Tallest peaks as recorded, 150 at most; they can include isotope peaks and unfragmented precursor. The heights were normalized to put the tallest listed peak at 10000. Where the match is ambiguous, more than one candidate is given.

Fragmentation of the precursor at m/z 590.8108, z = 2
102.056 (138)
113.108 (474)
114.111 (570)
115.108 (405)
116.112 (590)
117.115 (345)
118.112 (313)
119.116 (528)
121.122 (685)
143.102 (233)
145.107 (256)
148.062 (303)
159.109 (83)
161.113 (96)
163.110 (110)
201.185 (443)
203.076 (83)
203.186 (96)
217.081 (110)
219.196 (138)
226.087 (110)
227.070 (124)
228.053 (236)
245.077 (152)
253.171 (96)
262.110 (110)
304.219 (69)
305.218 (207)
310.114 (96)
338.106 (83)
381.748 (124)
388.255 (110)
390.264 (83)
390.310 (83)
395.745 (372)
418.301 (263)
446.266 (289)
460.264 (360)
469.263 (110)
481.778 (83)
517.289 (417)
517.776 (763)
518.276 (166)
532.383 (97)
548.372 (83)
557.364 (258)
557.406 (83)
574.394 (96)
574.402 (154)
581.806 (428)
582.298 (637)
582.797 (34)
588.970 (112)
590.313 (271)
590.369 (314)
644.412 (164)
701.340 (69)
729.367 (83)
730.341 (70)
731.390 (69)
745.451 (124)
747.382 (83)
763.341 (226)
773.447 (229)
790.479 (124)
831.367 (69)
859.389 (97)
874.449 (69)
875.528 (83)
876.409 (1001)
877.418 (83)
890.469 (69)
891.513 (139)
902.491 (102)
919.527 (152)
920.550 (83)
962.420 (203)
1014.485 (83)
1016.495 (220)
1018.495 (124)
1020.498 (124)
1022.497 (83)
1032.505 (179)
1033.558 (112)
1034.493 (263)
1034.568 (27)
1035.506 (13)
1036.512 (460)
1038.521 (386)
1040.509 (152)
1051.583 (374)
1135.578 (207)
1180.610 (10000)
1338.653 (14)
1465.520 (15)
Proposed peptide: [iTRAQ8plex]-LRSEENE
Match confidence: 98%
Modifications: an iTRAQ 8-plex tag on the N-terminus | Molecular formula: C41[13C]7H81N14[15N]O19 | Theoretical neutral mass: 1179.6038 Da | Bonds covered: 5 of 6 | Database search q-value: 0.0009 | Source protein: Large ribosomal subunit protein eL32 (RPL32, P62910) | Organism: Homo sapiens | Neutral mass: 1179.607 Da | Order not shown by the fragments: S3-E4
Ions assigned: 102.06 imm E; 113.11 reporter ion; 114.11 reporter ion; 115.11 reporter ion; 116.11 reporter ion; 117.12 reporter ion; 118.11 reporter ion; 119.12 reporter ion; 121.12 reporter ion; 148.06 y1; 245.08 y2-NH3; 262.11 y2; 305.22 intact tag; 390.31 a1; 395.75 b4²⁺; 418.30 b1; 460.26 b5²⁺; 517.29 b6²⁺; 574.40 b2; 581.81 precursor-H2O²⁺; 582.30 precursor-NH3²⁺; 582.80 precursor-NH3²⁺ iso1; 644.41 b3-NH3; 763.34 y6; 773.45 b4-NH3; 790.48 b4; 902.49 b5-NH3; 919.53 b5; 1033.56 b6; 1034.57 b6 iso1

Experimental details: Species sampled: Homo sapiens. The digest was prepared with trypsin. Which instrument? TripleTOF 5600.